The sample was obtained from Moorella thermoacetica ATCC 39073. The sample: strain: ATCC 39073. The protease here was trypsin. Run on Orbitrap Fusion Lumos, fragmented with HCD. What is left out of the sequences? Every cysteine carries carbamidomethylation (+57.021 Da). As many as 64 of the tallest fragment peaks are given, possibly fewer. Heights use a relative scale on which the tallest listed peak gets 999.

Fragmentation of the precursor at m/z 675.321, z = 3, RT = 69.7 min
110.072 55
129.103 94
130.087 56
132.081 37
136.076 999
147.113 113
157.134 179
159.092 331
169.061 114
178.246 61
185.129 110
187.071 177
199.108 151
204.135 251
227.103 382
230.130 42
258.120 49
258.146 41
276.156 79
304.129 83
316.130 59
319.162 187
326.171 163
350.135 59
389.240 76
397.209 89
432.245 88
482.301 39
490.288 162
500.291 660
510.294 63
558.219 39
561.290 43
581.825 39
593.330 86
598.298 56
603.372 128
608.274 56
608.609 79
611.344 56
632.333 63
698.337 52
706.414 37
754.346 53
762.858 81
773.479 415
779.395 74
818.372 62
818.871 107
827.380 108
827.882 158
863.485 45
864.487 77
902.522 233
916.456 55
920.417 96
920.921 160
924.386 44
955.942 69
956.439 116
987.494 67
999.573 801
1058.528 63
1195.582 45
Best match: IAWEEAEHAAHFAELN[Deamidated]GK, 0.99
Monoisotopic mass: 2022.9436 Da
Cleavages seen: 15 of 17
Measured neutral mass: 2022.941 Da
Order not shown by the fragments: A6-E7, F12-A13
Annotated peaks:
110.072 immonium H
129.103 y1-H2O
130.087 y1-NH3
147.113 y1
157.134 a2
159.092 immonium W
185.129 b2
204.135 y2
319.162 y3
432.245 y4
561.290 y5
598.298 y11^2
698.337 y13^2
754.346 y14-NH3^2
762.858 y14^2
779.395 y7
818.372 y15-H2O^2
818.871 y15-NH3^2
827.380 y15^2
827.882 y15^2 M+1
916.456 y8
920.417 y16^2
920.921 y16^2 M+1
955.942 y17^2
956.439 y17^2 M+1
987.494 y9
1058.528 y10
1195.582 y11